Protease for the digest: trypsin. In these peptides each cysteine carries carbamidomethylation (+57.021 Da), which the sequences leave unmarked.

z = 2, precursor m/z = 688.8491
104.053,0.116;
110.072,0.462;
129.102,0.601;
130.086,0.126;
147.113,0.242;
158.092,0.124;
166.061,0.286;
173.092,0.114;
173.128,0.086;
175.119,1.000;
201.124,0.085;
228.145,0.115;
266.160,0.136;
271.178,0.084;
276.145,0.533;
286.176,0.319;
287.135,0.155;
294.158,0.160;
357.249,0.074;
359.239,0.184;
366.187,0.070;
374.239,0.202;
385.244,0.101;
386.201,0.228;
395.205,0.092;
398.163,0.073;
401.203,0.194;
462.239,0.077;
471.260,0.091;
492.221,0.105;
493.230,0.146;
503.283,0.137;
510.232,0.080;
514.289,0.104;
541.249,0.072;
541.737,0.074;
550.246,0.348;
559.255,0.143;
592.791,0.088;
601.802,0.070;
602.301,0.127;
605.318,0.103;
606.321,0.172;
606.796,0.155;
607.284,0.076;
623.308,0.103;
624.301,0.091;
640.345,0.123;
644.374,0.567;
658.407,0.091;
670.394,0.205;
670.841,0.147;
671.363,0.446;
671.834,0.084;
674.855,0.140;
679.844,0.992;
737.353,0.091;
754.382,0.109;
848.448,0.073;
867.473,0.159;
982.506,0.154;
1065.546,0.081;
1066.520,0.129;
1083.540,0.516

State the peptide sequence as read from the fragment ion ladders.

The precursor has m/z 688.8491 and charge 2+, which gives a neutral mass of 1375.684 Da.

Starting from water plus a proton (19.018), the y series reads from the C-terminus:
y1 147.113: +128.095 = K
y3 374.239: +227.126 = a gap, perhaps A + R, or L/I + N, or Q + V
y4 503.283: +129.044 = E
y5 640.345: +137.062 = H
y6 754.382: +114.037 = N
y7 867.473: +113.091 = L/I
y8 982.506: +115.033 = D
y9 1083.540: +101.034 = T
Intact peptide (MH+) less the final y ion: 293.15 = a gap, perhaps H + R

b ions, from the N-terminus, starting at a proton (1.007):
b1 166.061: +165.054 = H with the terminal +27.99
b2 294.158: +128.097 = K
b3 395.205: +101.047 = T
b4 510.232: +115.027 = D
b5 623.308: +113.076 = L/I
b6 737.353: +114.045 = N

Putting the steps together: (fo)-HKTDLNHE[gap 227.126]K. This is not a full sequence. Read L as L or I.

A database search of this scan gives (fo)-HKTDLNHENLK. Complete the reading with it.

227.126 = NL (calculated 227.127)
Whole peptide: calculated 1375.684 Da, measured 1375.684.

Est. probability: 0.85
Annotated peaks: immonium H (110.072); y1-H2O (129.102); y1-NH3 (130.086); y1 (147.113); b1 (166.061); a2 (266.160); b2-H2O (276.145); b2 (294.158); y3 (374.239); b3 (395.205); b4-H2O (492.221); b8-H2O 2+ (493.230); y4 (503.283); b4 (510.232); b9-H2O 2+ (550.246); b9 2+ (559.255); y10 2+ (606.321); b10-H2O 2+ (606.796); b10-NH3 2+ (607.284); b5 (623.308); y5 (640.345); p-H2O 2+ (679.844); b6 (737.353); y6 (754.382); y7 (867.473); y8 (982.506); y9-H2O (1065.546); y9-NH3 (1066.520); y9 (1083.540)